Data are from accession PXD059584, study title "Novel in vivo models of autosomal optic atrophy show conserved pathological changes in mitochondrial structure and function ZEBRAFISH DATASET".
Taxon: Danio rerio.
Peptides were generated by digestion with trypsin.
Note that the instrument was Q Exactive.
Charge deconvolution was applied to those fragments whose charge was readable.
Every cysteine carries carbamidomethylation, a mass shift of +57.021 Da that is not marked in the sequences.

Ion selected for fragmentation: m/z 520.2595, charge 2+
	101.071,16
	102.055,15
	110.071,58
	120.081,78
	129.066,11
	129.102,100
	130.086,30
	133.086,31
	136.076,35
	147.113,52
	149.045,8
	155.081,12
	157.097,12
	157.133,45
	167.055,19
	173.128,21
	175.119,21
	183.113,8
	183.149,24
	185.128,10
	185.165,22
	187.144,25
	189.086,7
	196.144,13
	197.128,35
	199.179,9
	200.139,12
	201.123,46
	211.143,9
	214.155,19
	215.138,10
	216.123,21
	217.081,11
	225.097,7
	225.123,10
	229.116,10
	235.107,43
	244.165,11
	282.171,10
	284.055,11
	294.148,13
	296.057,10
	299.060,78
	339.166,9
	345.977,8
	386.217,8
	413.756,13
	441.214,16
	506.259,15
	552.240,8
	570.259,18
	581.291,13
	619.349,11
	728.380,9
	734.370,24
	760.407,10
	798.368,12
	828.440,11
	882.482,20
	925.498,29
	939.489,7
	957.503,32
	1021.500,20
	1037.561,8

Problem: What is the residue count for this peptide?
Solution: Residues: 8.

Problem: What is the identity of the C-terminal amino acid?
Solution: Residue: lysine (K).

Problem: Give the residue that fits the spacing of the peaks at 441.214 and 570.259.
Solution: Between the peaks lies a gap of 129.045, matching glutamate (E), for which the residue mass is 129.043.

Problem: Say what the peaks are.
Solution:
- y1-18, 129.102
- F immonium, 120.081
- y1, 147.113
- y1-17, 130.086
- y6-64, 734.370
- a2, 214.155
- y4, 570.259
- y3, 441.214
- a1, 101.071
- y4-64, 506.259
- E immonium, 102.055
- b5-18, 581.291
- y2, 294.148
- y6, 798.368
- y5-64, 619.349
- b2-17, 225.123
- b3-18, 339.166

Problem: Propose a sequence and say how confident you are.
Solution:
- QLDIEFM(ox)K: 99%

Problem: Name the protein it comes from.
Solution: Neuronal-specific septin-3 (septin3, A2BGU8), residues 199 to 206.